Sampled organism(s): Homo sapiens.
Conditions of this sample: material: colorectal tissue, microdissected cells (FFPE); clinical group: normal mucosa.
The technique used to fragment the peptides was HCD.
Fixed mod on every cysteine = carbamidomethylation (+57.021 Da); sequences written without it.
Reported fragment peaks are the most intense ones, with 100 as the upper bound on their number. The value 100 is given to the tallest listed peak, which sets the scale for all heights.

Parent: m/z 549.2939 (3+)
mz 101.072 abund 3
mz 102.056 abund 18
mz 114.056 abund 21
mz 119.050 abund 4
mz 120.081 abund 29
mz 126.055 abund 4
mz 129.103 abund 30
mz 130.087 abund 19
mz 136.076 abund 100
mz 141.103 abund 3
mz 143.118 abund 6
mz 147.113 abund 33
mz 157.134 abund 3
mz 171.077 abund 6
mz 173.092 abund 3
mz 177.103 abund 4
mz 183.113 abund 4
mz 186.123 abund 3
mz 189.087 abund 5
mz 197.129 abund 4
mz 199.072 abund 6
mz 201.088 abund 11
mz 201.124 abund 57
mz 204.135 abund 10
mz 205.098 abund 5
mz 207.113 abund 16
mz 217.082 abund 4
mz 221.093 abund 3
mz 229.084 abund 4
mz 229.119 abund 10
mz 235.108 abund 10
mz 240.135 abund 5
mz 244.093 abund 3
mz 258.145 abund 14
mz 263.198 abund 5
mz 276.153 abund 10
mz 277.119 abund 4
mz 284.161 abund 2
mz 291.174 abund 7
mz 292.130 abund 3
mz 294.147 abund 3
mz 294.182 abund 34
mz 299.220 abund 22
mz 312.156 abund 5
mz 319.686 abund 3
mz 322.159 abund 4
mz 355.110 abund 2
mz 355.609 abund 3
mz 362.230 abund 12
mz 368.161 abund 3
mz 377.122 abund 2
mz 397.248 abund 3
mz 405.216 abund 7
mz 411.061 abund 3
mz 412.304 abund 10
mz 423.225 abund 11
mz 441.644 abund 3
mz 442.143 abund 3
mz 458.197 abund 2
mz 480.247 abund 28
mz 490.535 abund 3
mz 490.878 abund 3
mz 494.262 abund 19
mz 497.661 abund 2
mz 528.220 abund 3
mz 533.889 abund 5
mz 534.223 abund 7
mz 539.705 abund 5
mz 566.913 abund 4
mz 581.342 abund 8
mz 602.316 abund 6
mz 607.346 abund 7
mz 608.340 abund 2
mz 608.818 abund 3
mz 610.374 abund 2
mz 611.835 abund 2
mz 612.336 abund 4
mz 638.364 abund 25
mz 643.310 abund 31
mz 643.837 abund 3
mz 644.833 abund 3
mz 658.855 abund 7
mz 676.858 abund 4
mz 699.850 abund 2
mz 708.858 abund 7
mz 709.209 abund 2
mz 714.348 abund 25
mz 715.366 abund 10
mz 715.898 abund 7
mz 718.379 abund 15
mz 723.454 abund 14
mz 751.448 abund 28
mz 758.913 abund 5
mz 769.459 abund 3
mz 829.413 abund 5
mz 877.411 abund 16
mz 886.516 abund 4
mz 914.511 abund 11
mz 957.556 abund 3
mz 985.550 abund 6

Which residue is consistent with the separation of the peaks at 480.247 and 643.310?
Spacing 163.063 -> tyrosine (Y), residue mass 163.063.

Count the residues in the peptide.
The peptide has 14 residues.

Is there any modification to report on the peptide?
None to report.

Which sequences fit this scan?
ESLLRGIYAYGFEK 0.99

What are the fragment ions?
136.08 → imm Y
201.12 → int. SL
147.11 → y1
643.31 → y5
129.10 → y1-H2O
120.08 → imm F
751.45 → b7-H2O
480.25 → y4
714.35 → y6
638.36 → b6-H2O
130.09 → y1-NH3
102.06 → a1
877.41 → y7
207.11 → int. YA-CO
258.15 → y2-H2O
914.51 → b8-H2O
423.23 → y3
276.15 → y2
235.11 → int. YA
581.34 → b5-H2O
658.86 → y11++
405.22 → y3-H2O
291.17 → b5-H2O++
985.55 → b9-H2O
199.07 → b2-H2O
602.32 → y10++
189.09 → a2
205.10 → int. GF
312.16 → b3-H2O
758.91 → y13++
676.86 → b12-H2O++
183.11 → int. SL-H2O
177.10 → int. GF-CO
322.16 → y5++
277.12 → int. FE
217.08 → b2
769.46 → b7
292.13 → int. AYG
368.16 → int. YGF
221.09 → int. YG
319.69 → b6-H2O++

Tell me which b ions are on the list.
b2 and b7.

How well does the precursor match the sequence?
Referenced to the computed m/z of 549.2910, the error is +5.3 ppm.